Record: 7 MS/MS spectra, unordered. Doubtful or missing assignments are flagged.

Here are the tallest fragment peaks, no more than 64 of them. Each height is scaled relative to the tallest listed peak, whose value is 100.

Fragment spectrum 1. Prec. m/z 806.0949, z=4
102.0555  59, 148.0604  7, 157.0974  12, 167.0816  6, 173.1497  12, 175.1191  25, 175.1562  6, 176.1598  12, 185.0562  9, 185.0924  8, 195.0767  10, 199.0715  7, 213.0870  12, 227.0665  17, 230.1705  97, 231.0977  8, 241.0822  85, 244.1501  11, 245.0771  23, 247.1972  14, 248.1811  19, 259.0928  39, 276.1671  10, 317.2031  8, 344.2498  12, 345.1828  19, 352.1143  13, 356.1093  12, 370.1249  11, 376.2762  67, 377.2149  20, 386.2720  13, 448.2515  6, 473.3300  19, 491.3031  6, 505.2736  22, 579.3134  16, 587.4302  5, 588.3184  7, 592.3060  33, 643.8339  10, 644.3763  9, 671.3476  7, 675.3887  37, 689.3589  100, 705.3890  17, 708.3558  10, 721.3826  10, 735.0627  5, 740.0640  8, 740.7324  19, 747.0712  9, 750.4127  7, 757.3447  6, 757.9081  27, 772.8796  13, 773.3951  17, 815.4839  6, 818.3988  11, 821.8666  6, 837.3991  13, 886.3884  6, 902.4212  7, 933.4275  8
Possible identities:
1. [TMT6plex]-K[TMT6plex]EQES[Phospho]DEEEEEEEEDEPSGATTR with an M+1 precursor	99%
Labelled peaks: 102.0555 is immonium E; 175.1191 is y1; 230.1705 is tag ion; 276.1671 is y2; 345.1828 is y7 2+; 377.2149 is y3; 448.2515 is y4; 505.2736 is y5; 579.3134 is b6-H3PO4 2+; 587.4302 is b1; 592.3060 is y6; 643.8339 is b7-H3PO4 2+; 671.3476 is y7-H2O; 689.3589 is y7; 708.3558 is b8-H3PO4 2+; 757.3447 is b8 2+; 772.8796 is b9-H3PO4 2+; 818.3988 is y8; 821.8666 is b9 2+; 837.3991 is b10-H3PO4 2+; 886.3884 is b10 2+; 933.4275 is y9

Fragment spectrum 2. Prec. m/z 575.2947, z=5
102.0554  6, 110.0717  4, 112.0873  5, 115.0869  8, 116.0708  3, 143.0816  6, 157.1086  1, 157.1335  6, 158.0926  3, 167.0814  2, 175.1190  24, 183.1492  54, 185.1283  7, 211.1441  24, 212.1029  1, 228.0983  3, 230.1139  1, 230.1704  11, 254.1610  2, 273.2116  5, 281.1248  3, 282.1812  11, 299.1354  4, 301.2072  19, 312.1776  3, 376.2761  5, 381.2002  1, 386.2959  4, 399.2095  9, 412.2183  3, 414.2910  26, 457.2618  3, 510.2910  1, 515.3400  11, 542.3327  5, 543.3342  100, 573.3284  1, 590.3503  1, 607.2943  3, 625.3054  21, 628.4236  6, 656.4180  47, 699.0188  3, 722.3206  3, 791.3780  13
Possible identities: unassigned

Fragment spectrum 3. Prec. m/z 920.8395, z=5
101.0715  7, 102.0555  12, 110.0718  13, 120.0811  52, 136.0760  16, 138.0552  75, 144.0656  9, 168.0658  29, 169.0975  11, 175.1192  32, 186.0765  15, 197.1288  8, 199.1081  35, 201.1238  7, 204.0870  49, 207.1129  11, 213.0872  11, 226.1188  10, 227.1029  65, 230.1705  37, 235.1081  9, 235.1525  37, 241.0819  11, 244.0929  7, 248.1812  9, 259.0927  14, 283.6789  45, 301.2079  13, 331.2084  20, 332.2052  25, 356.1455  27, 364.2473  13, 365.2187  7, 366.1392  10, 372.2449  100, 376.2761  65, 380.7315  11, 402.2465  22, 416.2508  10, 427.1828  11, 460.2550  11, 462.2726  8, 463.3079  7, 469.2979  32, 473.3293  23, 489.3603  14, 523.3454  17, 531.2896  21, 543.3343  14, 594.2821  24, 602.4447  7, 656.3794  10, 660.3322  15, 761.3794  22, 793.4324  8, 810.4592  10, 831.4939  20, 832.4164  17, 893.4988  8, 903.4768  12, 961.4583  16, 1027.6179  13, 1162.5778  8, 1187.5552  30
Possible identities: unidentified

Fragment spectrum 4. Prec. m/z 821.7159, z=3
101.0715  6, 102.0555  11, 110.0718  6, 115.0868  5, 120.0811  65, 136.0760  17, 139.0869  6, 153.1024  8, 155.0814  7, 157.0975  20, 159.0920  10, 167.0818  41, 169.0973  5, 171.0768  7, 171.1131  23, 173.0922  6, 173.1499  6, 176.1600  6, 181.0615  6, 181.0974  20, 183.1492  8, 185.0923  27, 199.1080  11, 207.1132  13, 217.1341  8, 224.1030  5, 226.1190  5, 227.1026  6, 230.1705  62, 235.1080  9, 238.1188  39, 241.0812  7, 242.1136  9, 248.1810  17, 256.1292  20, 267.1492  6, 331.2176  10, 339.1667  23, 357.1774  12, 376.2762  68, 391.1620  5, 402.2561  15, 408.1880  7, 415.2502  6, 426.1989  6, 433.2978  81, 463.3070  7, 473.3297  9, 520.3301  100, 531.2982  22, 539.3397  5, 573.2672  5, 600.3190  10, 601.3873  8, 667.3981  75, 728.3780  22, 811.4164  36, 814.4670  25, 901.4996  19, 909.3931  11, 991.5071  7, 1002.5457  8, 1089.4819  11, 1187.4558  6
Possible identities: none found

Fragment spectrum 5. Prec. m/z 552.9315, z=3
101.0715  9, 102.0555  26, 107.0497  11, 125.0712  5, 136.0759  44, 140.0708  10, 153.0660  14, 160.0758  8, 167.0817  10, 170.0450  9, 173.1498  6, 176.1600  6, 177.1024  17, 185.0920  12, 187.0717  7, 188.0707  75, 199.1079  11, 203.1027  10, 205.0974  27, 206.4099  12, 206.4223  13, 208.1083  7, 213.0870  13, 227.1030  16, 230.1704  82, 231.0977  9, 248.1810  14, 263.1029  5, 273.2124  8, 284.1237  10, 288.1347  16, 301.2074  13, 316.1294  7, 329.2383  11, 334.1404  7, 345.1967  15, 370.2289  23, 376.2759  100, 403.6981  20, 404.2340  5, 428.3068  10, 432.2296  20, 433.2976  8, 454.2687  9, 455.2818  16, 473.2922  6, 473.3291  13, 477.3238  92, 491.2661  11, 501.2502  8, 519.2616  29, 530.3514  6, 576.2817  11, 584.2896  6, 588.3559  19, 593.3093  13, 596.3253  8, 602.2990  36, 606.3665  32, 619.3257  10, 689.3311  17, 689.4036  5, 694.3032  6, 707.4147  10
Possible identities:
1. [TMT6plex]-DSSTS[Phospho]YTETK[TMT6plex]	40%
2. [TMT6plex]-DSST[Phospho]SYTETK[TMT6plex]	40%
3. [TMT6plex]-DSS[Phospho]TSYTETK[TMT6plex]	10%
4. [TMT6plex]-DSSTSYT[Phospho]ETK[TMT6plex]	5%
The site of the modification is ambiguous.
Labelled peaks (best match): 102.0555 is immonium E; 136.0759 is immonium Y; 230.1704 is tag ion; 345.1967 is b1; 376.2759 is y1; 404.2340 is a2; 432.2296 is b2; 477.3238 is y2; 491.2661 is a3; 501.2502 is b3-H2O; 519.2616 is b3; 588.3559 is y3-H2O; 602.2990 is b4-H2O; 606.3665 is y3; 689.3311 is b5-H3PO4; 689.4036 is y4-H2O; 707.4147 is y4

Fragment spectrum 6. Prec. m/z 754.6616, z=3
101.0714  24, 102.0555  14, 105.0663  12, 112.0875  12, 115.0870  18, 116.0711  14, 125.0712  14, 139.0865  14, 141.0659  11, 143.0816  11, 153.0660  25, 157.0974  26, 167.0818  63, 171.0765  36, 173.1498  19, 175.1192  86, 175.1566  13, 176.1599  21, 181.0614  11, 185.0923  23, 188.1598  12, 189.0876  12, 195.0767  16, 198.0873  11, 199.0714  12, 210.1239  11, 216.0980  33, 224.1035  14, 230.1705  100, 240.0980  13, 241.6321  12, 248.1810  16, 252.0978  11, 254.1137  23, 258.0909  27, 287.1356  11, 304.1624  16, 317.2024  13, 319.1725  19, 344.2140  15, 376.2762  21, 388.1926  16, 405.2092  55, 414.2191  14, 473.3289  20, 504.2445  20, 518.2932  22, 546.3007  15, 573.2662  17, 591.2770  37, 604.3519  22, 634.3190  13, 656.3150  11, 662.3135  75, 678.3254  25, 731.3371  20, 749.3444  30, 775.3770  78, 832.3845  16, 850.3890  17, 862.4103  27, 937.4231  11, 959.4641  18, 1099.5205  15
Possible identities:
1. [TMT6plex]-NC[Carbamidomethyl]SASTSQAS[Phospho]PSPC[Carbamidomethyl]ITER	98%
Labelled peaks: 101.0714 is immonium Q; 102.0555 is immonium E; 112.0875 is immonium R-NH3; 157.0974 is internal PS-CO; 167.0818 is internal PS-H2O; 171.0765 is internal ST-H2O; 175.1192 is y1; 185.0923 is internal PS; 189.0876 is internal ST; 198.0873 is internal SQ-H2O; 216.0980 is internal SQ; 230.1705 is tag ion; 258.0909 is internal PC[Carbamidomethyl]; 287.1356 is y2-NH3; 304.1624 is y2; 344.2140 is b1; 388.1926 is y6 2+; 405.2092 is y3; 504.2445 is b2; 518.2932 is y4; 573.2662 is b3-H2O; 591.2770 is b3; 634.3190 is a4; 656.3150 is internal PSPC[Carbamidomethyl]IT; 662.3135 is b4; 678.3254 is y5; 731.3371 is b5-H2O; 749.3444 is b5; 775.3770 is y6; 832.3845 is b6-H2O; 850.3890 is b6; 862.4103 is y7; 937.4231 is b7; 959.4641 is y8; 1099.5205 is y10-H3PO4

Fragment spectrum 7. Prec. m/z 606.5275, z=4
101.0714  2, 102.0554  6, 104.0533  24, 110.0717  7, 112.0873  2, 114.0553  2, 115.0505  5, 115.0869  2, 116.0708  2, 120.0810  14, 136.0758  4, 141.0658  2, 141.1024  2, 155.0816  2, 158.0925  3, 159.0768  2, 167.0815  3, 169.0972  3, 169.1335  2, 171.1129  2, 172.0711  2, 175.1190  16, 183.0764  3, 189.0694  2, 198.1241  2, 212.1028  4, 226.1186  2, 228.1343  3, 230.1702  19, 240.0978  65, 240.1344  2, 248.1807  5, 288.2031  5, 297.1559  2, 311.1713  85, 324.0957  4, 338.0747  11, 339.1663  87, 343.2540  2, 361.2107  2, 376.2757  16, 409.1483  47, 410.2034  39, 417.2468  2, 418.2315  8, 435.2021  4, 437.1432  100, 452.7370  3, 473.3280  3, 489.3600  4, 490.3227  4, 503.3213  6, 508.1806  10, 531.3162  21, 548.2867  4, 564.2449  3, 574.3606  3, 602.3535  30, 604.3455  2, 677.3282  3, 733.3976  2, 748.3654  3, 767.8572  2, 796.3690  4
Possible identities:
1. [TMT6plex]-MGLAMGGGGGAS[Phospho]FDRAIEMER with an M+1 precursor	99%
Labelled peaks: 102.0554 is immonium E; 104.0533 is immonium M; 112.0873 is immonium R-NH3; 120.0810 is immonium F; 158.0925 is y1-NH3; 172.0711 is internal GGG; 175.1190 is y1; 230.1702 is tag ion; 339.1663 is y5 2+; 361.2107 is b1; 418.2315 is b2; 435.2021 is y3; 452.7370 is y7 2+; 503.3213 is a3; 531.3162 is b3; 564.2449 is y4; 574.3606 is a4; 602.3535 is b4; 677.3282 is y5; 733.3976 is b5; 748.3654 is y6; 767.8572 is y15-H3PO4 2+; 796.3690 is y16-H3PO4 2+

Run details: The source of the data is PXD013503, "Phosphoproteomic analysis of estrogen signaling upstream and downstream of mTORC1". Organism: Homo sapiens. Data acquired on Q Exactive.